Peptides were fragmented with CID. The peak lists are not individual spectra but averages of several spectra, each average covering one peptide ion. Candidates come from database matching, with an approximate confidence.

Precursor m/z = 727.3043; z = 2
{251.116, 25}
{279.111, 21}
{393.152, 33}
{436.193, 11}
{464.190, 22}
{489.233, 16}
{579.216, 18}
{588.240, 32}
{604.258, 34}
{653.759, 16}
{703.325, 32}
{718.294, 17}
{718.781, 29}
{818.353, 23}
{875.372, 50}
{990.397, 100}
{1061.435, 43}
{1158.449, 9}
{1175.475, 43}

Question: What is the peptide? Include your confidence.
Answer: FMNAN[Deamidated]GDVDEQGR
Posterior probability: 0.99

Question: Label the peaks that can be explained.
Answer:
a2: 251.116
b2: 279.111
b3: 393.152
a4: 436.193
b4: 464.190
y4: 489.233
b5: 579.216
y11(2+): 588.240
y5: 604.258
y12(2+): 653.759
y6: 703.325
prec-H2O(2+): 718.294
prec-NH3(2+): 718.781
y7: 818.353
y8: 875.372
y9: 990.397
y10: 1061.435
y11-NH3: 1158.449
y11: 1175.475

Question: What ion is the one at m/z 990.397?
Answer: What appears at m/z 990.397 is y9, namely the last 9 residues (NGDVDEQGR), charge 1+.

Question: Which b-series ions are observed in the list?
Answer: b2, b3, b4 and b5.

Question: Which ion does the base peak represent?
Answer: The signal at m/z 990.397 is annotated y9: the last 9 residues (NGDVDEQGR), charge 1+.